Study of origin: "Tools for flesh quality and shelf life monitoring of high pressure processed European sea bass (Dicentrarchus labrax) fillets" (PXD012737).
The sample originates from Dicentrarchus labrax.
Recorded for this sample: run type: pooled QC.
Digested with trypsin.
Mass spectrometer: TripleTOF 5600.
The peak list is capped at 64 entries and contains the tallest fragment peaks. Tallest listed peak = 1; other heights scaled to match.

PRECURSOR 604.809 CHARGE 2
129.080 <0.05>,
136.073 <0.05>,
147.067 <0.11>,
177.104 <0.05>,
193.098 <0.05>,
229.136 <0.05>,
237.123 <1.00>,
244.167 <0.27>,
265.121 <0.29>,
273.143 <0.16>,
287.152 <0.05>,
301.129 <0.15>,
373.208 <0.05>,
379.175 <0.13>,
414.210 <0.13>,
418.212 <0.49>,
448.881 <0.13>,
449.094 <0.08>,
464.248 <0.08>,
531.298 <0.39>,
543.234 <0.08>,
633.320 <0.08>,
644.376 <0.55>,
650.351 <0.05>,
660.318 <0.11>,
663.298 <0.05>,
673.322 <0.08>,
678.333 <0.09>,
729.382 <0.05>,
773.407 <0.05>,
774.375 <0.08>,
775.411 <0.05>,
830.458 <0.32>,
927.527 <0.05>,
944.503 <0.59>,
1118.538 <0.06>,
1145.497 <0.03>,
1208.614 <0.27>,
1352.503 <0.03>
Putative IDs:
1) TYNWLLC(+71.04)PK | near certain, 99%
Modifications: propionamide on C7 | Chemical formula: C57H85N13O14S | Calculated monoisotopic mass: 1207.6060 Da | Intensity explained: 74% | Bonds covered: 6 of 8 | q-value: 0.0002
Peak labels:
  136.073 imm. Y
  237.123 a2
  244.167 y2
  265.121 b2
  301.129 internal NW
  418.212 y3
  464.248 y7-NH3(2+)
  531.298 y4
  644.376 y5
  660.318 b5-H2O
  678.333 b5
  773.407 b6-H2O
  774.375 b6-NH3
  830.458 y6
  944.503 y7
  1208.614 parent